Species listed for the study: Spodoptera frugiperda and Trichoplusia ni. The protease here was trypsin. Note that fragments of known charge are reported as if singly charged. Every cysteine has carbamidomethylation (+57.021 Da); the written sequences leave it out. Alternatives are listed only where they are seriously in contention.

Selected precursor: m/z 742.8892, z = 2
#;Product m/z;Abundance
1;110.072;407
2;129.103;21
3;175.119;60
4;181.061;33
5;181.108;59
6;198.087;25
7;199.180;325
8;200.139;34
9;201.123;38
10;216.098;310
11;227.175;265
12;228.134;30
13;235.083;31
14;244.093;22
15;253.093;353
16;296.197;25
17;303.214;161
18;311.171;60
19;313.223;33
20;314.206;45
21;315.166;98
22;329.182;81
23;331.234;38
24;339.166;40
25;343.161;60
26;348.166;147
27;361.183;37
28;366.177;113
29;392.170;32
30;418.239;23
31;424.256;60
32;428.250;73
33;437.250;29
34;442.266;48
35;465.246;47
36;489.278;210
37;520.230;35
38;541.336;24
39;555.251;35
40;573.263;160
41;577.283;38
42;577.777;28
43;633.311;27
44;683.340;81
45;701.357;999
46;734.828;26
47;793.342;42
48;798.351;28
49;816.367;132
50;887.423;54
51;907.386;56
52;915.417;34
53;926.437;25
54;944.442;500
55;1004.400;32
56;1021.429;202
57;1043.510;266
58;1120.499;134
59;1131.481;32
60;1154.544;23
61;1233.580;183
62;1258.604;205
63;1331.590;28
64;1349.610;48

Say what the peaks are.
y2 +RK = 303.214, y3 +D = 418.239, y4 +A = 489.278, y6 +PD = 701.357, y8 +AD = 887.423, y9 +G = 944.442, y10 +V = 1043.510, y12 +SQ = 1258.604, b2 +IL = 227.175, b3 +S = 314.206, b4 +Q = 442.266, b5 +V = 541.336, y1-H2O = 129.103, y6-H2O = 683.340, y9-H2O = 926.437, y11-NH3 = 1154.544, y11-H2O²⁺ = 577.283, y11-NH3²⁺ = 577.777, b3-H2O = 296.197, b4-H2O = 424.256, a2 = 199.180, int SQ-H2O = 198.087, int QV-CO = 200.139, int LS = 201.123, int SQ = 216.098, int QV = 228.134, int GAD = 244.093, int LSQ-H2O = 311.171, int SQV = 315.166, int LSQ = 329.182, int VGAD = 343.161, int LSQV = 428.250, int PDADR = 555.251

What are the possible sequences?
ILSQVGADPDADRK
Match probability: 99%
Lower-ranked matches: none close

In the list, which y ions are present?
y2, y3, y4, y6, y8, y9, y10 and y12.

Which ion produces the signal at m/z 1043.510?
At m/z 1043.510: y10, corresponding to the last 10 residues (VGADPDADRK), charge 1+.

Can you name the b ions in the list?
b2, b3, b4 and b5.